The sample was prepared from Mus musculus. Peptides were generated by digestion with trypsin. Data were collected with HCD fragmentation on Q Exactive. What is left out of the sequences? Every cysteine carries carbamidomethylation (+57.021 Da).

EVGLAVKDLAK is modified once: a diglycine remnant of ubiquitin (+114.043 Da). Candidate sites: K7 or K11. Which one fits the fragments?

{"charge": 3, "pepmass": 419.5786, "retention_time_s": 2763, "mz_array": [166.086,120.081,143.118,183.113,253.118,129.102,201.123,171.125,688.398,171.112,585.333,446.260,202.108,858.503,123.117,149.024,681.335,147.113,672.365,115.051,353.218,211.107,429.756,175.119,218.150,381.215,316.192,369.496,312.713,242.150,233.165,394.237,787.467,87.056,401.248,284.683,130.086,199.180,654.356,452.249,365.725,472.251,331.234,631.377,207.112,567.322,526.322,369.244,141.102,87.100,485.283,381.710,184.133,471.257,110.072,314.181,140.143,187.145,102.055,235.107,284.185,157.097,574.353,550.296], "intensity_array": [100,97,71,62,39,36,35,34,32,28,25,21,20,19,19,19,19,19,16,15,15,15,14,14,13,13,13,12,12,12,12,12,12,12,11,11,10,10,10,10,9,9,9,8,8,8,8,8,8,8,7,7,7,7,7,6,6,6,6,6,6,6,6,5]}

EVGLAVK(gg)DLAK, with K7 as the site. When tested against y1 at 147.113, y2 at 218.150 and y4 at 446.260, the placement at K7 holds and the placement at K11 does not.

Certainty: 0.99
Explained peaks: 147.113 = y1, 218.150 = y2, 331.234 = y3, 446.260 = y4, 688.398 = y5, 787.467 = y6, 394.237 = y6++, 858.503 = y7, 429.756 = y7++, 129.102 = y1-H2O, 130.086 = y1-NH3, 211.107 = b2-H2O, 381.215 = b4-H2O, 452.249 = b5-H2O, 102.055 = a1, 201.123 = a2, 242.150 = internal GLA, 471.257 = internal K(gg)DL